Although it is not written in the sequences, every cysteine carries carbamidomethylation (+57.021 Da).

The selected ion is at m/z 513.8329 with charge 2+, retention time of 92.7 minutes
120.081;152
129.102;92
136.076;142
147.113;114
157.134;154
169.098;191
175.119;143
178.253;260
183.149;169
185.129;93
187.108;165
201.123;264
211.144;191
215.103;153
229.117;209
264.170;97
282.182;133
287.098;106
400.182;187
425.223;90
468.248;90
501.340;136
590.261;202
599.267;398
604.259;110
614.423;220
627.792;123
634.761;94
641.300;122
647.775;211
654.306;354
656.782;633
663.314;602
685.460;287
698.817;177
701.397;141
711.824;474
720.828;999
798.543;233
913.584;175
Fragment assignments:
y_1 +K 147.11
y_5 501.34
y_6 +L 614.42
y_7 +A 685.46
y_8 +L 798.54
y_9 +D 913.58
b_2 +LD 229.12
y_1-18 129.10
a_2 201.12
Suggested sequence: LDLALAGILK
Confidence in the match: 99%
Close rivals: nothing close
PTMs: none
Precursor mass error: +2.7 ppm
Matched intensity: 19%
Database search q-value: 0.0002

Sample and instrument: In terms of species, the sample is from Moorella thermoacetica ATCC 39073. Experimental condition: strain: ATCC 39073. Enzyme: trypsin. Instrument used: Orbitrap Fusion Lumos. Fragmentation used: HCD.